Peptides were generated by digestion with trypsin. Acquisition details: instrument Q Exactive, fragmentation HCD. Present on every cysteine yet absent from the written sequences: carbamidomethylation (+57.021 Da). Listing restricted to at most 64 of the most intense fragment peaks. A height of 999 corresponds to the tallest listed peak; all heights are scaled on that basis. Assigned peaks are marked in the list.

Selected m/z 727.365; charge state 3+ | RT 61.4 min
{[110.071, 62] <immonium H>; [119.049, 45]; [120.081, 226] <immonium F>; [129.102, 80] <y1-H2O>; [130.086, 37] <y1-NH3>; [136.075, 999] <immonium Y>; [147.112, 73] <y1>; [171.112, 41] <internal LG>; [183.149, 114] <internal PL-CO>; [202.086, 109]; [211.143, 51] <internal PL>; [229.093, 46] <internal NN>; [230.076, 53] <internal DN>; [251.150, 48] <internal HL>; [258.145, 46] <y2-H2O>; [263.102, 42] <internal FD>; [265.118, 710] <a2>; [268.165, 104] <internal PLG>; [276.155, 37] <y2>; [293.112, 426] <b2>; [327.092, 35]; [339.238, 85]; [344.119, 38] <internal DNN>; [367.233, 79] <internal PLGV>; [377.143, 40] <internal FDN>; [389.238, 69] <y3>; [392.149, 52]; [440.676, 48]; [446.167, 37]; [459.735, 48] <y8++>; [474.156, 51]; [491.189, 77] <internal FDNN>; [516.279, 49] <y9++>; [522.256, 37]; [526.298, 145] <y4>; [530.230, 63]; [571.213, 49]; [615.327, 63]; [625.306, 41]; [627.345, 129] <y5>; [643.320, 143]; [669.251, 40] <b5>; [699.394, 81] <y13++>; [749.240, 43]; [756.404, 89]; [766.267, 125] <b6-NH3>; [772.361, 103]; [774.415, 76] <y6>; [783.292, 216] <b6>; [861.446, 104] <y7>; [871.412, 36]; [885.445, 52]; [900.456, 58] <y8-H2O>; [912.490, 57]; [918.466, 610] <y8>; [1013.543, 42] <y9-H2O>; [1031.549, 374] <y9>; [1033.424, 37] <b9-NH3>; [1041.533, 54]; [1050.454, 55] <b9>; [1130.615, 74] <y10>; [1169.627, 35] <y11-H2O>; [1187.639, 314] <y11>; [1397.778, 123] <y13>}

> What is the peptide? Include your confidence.
YEFDNNPLGVIGSFTHLEK (probable, 90%)

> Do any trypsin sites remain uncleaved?
None were missed.

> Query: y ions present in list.
y1, y2, y3, y4, y5, y6, y7, y8, y9, y10, y11 and y13.

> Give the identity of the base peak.
It is immonium Y at m/z 136.075: the immonium ion of tyrosine.